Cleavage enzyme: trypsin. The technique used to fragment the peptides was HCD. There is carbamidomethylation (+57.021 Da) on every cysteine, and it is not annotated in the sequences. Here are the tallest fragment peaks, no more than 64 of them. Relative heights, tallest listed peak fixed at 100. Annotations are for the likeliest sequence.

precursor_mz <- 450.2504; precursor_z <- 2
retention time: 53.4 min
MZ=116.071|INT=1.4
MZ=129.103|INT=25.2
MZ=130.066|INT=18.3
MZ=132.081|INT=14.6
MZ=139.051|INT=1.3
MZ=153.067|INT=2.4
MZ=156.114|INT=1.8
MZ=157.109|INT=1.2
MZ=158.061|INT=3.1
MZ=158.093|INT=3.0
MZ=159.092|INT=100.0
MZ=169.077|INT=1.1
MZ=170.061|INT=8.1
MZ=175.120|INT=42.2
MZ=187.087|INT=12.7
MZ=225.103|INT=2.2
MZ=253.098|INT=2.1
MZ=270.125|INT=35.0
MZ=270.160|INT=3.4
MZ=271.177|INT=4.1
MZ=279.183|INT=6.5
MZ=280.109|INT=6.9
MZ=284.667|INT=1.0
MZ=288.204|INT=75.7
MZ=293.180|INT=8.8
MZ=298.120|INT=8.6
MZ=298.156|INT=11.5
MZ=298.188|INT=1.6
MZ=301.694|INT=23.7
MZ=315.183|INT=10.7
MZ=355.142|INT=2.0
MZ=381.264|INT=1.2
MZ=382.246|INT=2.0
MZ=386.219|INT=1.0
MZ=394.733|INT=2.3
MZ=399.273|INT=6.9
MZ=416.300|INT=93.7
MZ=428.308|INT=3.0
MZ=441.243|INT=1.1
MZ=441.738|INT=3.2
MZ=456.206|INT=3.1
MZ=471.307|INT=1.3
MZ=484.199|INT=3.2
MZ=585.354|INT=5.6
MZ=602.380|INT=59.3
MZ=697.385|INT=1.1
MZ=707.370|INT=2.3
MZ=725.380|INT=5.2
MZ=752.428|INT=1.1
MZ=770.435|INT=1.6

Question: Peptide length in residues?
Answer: The peptide has 6 residues.

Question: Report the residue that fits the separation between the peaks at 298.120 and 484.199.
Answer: The separation is 186.079, consistent with tryptophan (W) at residue mass 186.079.

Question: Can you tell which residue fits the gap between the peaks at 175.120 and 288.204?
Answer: The step is 113.084; leucine or isoleucine (L/I) has residue mass 113.084 and matches it.

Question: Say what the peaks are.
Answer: y1-H2O (157.109); y1-NH3 (158.093); imm. W (159.092); y1 (175.120); a2 (270.125); y2-NH3 (271.177); b2-H2O (280.109); y2 (288.204); y4-NH3 2+ (293.180); b2 (298.120); y4 2+ (301.694); internal WK (315.183); y5-NH3 2+ (386.219); y5 2+ (394.733); y3-NH3 (399.273); y3 (416.300); precursor-H2O 2+ (441.243); precursor-NH3 2+ (441.738); a3 (456.206); b3 (484.199); y4-NH3 (585.354); y4 (602.380); a5 (697.385); b5-H2O (707.370); b5 (725.380)

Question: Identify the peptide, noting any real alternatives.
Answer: (pyro)-QWWKLR, probability 99%

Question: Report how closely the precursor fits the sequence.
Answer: theoretical_mz=450.2480; error=+5.4 ppm.

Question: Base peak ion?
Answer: The ion at m/z 159.092 is imm. W, corresponding to the immonium ion of tryptophan.

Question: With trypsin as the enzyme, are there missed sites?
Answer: Yes: after K4 (1 in all).

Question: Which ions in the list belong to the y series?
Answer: y1, y2, y3, y4 and y5.